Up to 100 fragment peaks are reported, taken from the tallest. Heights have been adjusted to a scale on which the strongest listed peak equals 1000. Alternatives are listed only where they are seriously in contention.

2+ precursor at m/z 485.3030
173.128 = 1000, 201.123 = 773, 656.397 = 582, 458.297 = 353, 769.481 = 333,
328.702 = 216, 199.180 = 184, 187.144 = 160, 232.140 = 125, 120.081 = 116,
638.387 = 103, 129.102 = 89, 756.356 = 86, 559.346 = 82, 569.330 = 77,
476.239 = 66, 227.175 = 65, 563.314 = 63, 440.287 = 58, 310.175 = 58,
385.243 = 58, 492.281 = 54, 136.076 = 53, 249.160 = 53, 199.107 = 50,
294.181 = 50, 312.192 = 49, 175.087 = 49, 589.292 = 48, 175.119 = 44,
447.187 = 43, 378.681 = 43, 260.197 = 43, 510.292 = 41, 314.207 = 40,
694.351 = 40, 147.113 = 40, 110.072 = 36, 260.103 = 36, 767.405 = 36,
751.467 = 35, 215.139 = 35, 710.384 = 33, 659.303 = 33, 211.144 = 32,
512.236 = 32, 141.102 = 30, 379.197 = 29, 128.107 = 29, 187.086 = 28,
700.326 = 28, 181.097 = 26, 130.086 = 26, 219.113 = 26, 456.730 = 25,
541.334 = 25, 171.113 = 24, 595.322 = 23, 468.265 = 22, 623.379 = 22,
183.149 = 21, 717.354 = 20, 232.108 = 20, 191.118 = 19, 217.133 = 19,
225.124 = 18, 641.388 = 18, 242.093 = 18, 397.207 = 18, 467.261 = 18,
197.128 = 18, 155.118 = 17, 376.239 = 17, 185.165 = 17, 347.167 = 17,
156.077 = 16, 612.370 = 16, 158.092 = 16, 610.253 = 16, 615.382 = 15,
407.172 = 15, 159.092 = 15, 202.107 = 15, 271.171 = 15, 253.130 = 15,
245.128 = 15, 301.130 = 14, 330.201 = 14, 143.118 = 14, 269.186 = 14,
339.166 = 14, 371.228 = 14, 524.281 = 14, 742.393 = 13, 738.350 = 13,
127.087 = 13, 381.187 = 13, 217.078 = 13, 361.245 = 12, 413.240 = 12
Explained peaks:
y1-H2O 129.10
y1-NH3 130.09
y1 147.11
PT-CO internal 171.11
a2 173.13
PT-H2O internal 181.10
LP-CO internal 183.15
TL-CO internal 187.14
TL-H2O internal 197.13
PT internal 199.11
b2 201.12
LP internal 211.14
TL internal 215.14
y2 260.20
y5-H2O 2+ 271.17
LPT-H2O internal 294.18
LPT internal 312.19
b3 314.21
y6 2+ 328.70
y3 361.25
y7-H2O 2+ 376.24
y7 2+ 385.24
PTPT internal 397.21
TPTL internal 413.24
y4-H2O 440.29
y4 458.30
PTPTL internal 510.29
y5-H2O 541.33
y5 559.35
y6-H2O 638.39
y6 656.40
y7-H2O 751.47
y7 769.48
Best candidate: TVLPTPTLK (99%)
Mods: none | Calculated monoisotopic mass: 968.5906 Da | Mass error: +0.8 ppm | Intensity explained: 66% | Backbone bonds with an ion: 7 of 8 | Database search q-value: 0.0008 | Species: Phaffia rhodozyma | Measured neutral mass: 968.591 Da | Stretches of unproven order: T1-V2

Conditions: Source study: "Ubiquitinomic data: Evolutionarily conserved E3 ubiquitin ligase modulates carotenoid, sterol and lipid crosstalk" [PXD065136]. Sample: Phaffia rhodozyma. Conditions of this sample: strain: CBS 6938; genotype: wild type; material: cells; time: 12 h culture; extract: K-ε-GG ubiquitin remnant peptide enrichment. The enzyme used for digestion was trypsin. The peptide ions were fragmented by HCD; the mass spectrometer was Q Exactive HF-X.